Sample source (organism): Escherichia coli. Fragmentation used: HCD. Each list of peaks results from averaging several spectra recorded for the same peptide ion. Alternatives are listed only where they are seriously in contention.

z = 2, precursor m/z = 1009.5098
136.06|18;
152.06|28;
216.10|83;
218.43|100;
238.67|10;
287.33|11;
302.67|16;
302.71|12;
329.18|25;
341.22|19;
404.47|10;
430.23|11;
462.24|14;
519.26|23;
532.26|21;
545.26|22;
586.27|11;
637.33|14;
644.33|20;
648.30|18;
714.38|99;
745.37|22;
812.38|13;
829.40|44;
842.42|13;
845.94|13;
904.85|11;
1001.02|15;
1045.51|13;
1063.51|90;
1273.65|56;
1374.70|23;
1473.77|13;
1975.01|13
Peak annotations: 341.22 (y3 +PPK) | 714.38 (y6 +GC[Carbamidomethyl]R) | 829.40 (y7 +N[Deamidated]) | 1063.51 (y9 +PH) | 532.26 (y9++) | 1273.65 (y11 +PI) | 637.33 (y11++) | 1374.70 (y12 +T) | 1473.77 (y13 +V) | 216.10 (b2 +TN) | 329.18 (b3 +I) | 430.23 (b4 +T) | 545.26 (b5 +D) | 644.33 (b6 +V) | 745.37 (b7 +T) | 842.42 (b8 +P) | 812.38 (y7-NH3)
Rank 1: TNITDVTPIPHN[Deamidated]GC[Carbamidomethyl]RPPK
Reliability: 0.99
Explained intensity: 63%
Backbone bonds with an ion: 11 of 17
Taxon: Escherichia coli
Order not shown by the fragments: T1-N2, P10-H11, G13-R15, P16-K18